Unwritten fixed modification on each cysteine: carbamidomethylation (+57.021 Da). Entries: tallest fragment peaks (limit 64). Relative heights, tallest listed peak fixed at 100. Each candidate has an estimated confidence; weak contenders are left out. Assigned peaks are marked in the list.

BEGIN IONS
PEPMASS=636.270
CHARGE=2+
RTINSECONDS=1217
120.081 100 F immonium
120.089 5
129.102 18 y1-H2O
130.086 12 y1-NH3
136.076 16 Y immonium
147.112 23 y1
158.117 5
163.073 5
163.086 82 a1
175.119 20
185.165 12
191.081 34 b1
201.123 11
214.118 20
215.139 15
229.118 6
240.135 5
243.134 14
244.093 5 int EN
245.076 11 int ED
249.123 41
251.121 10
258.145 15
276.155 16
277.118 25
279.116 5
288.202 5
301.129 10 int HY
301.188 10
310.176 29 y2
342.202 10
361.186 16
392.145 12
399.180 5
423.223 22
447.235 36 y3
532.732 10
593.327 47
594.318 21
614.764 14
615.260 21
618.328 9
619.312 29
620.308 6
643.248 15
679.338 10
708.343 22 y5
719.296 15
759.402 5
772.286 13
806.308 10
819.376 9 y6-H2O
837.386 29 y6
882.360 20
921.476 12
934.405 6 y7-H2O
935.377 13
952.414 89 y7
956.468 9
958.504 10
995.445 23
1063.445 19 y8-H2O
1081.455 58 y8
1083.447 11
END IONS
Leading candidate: [Carbamyl]-FEDENFHYK, 0.99
PTMs: carbamylation on the N-terminus; Formula: C58H74N14O19; From protein: Peptidyl-prolyl cis-trans isomerase D (PPID, Q08752); Organism: Homo sapiens; Measured neutral mass: 1270.525 Da

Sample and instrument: The sample was taken from Homo sapiens. Sample details: run type: fraction series; strain: HEK293; material: cells; fraction: 05. Digestion of the proteins employed trypsin. Ion dissociation was performed by HCD.